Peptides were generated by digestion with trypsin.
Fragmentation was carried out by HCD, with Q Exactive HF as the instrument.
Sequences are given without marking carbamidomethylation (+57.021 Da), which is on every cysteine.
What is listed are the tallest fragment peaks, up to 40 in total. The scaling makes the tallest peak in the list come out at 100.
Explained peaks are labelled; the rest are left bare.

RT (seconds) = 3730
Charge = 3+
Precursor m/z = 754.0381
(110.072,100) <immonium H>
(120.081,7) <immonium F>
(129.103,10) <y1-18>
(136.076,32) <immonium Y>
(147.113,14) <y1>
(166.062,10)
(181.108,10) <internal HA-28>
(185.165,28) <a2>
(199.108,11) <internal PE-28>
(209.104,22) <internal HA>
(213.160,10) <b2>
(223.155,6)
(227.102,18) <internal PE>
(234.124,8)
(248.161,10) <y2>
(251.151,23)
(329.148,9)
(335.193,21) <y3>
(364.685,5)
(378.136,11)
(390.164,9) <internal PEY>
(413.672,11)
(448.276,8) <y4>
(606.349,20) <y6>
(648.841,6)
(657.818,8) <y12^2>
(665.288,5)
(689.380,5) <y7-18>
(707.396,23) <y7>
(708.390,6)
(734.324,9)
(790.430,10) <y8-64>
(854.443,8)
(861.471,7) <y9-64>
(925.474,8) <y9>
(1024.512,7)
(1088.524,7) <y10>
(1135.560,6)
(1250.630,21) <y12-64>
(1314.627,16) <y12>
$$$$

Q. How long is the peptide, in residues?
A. It contains 21 residues.

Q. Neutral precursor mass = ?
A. 2259.092 Da. Working: subtract the proton mass 1.00728 from the m/z, then multiply by 3.

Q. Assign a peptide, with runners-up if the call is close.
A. VLGTFGYHAPEYAM(+15.99)TGTLSTK (0.99)

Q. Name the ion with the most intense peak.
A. m/z 110.072 is due to immonium H, that is, the immonium ion of histidine.

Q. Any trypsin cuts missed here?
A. No missed sites.

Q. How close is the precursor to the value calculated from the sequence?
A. Computed m/z 754.0367, giving +1.9 ppm error.

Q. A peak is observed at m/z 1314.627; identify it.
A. The ion y12 gives the peak at m/z 1314.627; it corresponds to the last 12 residues (PEYAMTGTLSTK), charge 1+.